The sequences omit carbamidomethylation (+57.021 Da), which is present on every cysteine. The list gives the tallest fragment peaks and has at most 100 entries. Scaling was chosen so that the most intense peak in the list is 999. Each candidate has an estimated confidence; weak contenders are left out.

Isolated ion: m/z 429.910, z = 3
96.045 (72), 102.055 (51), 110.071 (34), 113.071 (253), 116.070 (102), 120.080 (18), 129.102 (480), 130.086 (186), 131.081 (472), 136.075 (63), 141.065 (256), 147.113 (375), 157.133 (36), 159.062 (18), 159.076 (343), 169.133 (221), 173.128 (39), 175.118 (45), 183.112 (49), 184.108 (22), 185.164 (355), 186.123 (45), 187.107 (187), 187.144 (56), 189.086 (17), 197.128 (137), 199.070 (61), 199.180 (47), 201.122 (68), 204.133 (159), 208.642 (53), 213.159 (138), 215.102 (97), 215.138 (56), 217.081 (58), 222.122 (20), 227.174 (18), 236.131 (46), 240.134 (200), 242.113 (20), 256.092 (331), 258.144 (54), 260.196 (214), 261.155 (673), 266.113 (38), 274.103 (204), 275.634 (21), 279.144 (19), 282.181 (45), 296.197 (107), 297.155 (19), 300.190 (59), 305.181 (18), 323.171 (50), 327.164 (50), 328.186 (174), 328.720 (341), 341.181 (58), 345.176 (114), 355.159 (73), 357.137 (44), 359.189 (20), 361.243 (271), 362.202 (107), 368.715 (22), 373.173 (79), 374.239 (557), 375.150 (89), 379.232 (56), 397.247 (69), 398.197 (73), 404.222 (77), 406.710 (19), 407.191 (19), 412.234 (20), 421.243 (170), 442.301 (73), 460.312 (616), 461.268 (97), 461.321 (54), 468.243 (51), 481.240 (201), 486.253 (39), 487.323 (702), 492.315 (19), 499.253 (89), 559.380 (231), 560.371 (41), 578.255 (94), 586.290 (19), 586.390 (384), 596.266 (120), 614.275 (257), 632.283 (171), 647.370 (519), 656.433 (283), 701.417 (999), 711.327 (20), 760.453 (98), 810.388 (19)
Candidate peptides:
1) EKTGTDPVVTLK	0.99
Modified residues: none; Chemical formula: C56H98N14O20; Monoisotopic mass: 1286.7082 Da; Backbone bonds with an ion: 8 of 11; Protein: Small ribosomal subunit protein uS7 (rpsG, A0A9R0U656); Taxon: Amycolatopsis mediterranei; Observed mass: 1286.708 Da; Order not fixed by the main ion series: E1-K2, G4-D6
Fragment ions:
a1	102.055
y1-H2O	129.102
y1-NH3	130.086
y1	147.113
b2-H2O	240.134
b2	258.144
y2	260.196
internal VVT-H2O	282.181
internal PVV	296.197
internal VVT	300.190
y6++	328.720
b3-H2O	341.181
b3	359.189
y3	361.243
internal TGTD	375.150
internal PVVT	397.247
y4-H2O	442.301
y4	460.312
b5-H2O	499.253
y5	559.380
b6-H2O	614.275
b6	632.283
y6	656.433
b7-H2O	711.327
Probable co-eluting peptide: GTDVLIGGK (2+), giving b2 159.076, y2 204.133, y3 261.155, b3 274.103, b4 373.173, y4 374.239, b5 486.253, y5 487.323, y6 586.390, y7 701.417

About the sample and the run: The sample material stems from Amycolatopsis mediterranei S699. Sample details: material: cells. Digestion protease: trypsin. Acquired on Q Exactive.